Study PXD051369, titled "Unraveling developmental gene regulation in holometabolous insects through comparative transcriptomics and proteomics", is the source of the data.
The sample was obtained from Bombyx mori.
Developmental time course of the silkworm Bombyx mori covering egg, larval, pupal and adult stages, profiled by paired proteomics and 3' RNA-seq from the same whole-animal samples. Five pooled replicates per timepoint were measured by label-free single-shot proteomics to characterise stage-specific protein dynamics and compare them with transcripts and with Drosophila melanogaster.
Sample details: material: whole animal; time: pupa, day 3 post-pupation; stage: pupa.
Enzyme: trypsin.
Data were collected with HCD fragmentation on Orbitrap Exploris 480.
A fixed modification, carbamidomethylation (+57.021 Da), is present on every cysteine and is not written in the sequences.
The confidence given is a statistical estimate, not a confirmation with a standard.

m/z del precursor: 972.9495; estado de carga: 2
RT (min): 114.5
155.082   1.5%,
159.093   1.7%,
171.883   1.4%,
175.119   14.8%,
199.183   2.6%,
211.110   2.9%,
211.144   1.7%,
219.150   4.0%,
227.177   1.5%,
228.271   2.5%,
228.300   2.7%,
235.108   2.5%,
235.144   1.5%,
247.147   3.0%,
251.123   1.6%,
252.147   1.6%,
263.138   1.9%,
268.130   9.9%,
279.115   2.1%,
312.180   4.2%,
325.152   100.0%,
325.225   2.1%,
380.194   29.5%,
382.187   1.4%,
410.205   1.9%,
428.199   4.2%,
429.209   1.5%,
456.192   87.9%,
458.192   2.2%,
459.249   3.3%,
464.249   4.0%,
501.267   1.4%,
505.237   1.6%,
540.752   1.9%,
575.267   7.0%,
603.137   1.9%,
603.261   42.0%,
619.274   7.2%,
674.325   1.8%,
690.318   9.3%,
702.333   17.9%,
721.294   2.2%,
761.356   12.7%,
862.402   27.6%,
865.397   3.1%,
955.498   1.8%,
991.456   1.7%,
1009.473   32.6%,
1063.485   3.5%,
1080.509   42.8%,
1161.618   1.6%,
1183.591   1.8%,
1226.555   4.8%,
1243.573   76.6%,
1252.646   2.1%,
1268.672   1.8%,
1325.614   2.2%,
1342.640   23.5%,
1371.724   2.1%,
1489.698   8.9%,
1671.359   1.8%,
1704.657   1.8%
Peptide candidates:
  IN[Ammonia-loss]GGMFVYAFTAACFHR 0.70
Measured neutral mass: 1943.884 Da
Fragment annotation:
325.152	b(4)
456.192	b(5)
1243.573	y(10)
1080.509	y(9)
603.261	b(6)
1009.473	y(8)
862.402	y(7)
1342.640	y(11)
702.333	b(7)
175.119	y(1)
761.356	y(6)
268.130	b(3)
690.318	y(5)
1489.698	y(12)
619.274	y(4)
575.267	a(6)
1226.555	y(10)-NH3
312.180	y(2)
428.199	a(5)
219.150	FV-CO internal
1063.485	y(9)-NH3
459.249	y(3)
865.397	b(8)
247.147	FV internal
211.110	b(2)
235.108	YA internal
1325.614	y(11)-NH3
279.115	MF internal
540.752	y(9)++
263.138	VY internal
991.456	y(8)-H2O
251.123	MF-CO internal
505.237	y(8)++
235.144	VY-CO internal